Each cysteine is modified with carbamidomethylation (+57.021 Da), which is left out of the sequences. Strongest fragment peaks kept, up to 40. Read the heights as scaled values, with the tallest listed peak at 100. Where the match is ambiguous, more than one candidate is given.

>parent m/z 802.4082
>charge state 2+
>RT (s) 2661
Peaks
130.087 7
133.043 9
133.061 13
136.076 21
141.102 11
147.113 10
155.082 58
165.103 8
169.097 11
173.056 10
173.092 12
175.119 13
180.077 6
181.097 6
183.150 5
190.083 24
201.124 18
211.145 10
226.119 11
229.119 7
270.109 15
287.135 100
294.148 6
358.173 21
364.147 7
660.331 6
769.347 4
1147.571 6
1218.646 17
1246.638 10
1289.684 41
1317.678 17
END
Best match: FCGTFRPAPLVAPGN
Estimated confidence: 90%
Other contenders: none found
Mods: only the fixed ones
Calculated monoisotopic mass: 1602.7977 Da
Mass error: +2.6 ppm
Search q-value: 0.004
Protein: Procollagen C-endopeptidase enhancer (PCOLCE, F6WZ69)
Protein positions: 147-161
Peptide ends: one end was not made by the enzyme
Stretches of unproven order: F1-R6, P7-L10
Annotated peaks: {"133.043": "C(cam) immonium", "133.061": "y1", "141.102": "int. PA-CO", "155.082": "int. PG", "169.097": "int. PA", "173.056": "y2-NH3", "183.150": "int. PL-CO", "190.083": "y2", "211.145": "int. PL", "226.119": "int. APG", "270.109": "y3-NH3", "287.135": "y3", "358.173": "y4", "769.347": "b6", "1147.571": "b10", "1218.646": "a11", "1246.638": "b11", "1289.684": "a12", "1317.678": "b12"}

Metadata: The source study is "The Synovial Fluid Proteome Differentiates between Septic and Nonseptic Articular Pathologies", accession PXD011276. The sample was taken from Equus caballus. Sample conditions: material: synovial fluid; health: healthy; collection: post mortem, abattoir; extract: ProteoMiner low-abundance protein enrichment, on-bead tryptic digest. Protease used: trypsin. Acquisition instrument: Q Exactive.